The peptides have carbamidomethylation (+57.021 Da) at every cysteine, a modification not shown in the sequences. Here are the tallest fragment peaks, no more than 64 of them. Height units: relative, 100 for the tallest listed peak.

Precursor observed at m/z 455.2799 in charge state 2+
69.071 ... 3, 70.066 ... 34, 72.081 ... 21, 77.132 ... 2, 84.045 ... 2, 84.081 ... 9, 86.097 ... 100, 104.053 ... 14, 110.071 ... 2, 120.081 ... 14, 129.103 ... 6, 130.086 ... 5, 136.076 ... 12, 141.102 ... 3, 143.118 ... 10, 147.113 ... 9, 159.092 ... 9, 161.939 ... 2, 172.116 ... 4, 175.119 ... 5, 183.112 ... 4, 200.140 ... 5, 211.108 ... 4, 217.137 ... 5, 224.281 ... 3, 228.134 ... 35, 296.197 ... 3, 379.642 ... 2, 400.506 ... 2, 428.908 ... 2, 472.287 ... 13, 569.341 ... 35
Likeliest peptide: INLPPVTR, probability 0.95
PTMs: none
Theoretical neutral mass: 908.5444 Da
Mass error: +1.0 ppm
Bonds covered: 4 of 7
Protein match: Rhomboid family protein (SMACR_04200, A0A8S8ZMN2)
Residues: 5-12
Species: Sordaria macrospora
What each peak is: 70.066 = P immonium; 72.081 = V immonium; 86.097 = L/I immonium; 175.119 = y1; 200.140 = a2; 211.108 = b2-NH3; 228.134 = b2; 472.287 = y4; 569.341 = y5

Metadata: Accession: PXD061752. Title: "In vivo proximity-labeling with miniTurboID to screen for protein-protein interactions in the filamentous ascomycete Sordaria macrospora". The sample analysed here came from Sordaria macrospora. Sample conditions: material: mycelium, biotin affinity-enriched proteins; medium: Biomalt maize medium. Protein digestion was performed with trypsin. Spectra from Q Exactive HF. The software merged each recognised isotope cluster into one peak at charge 1.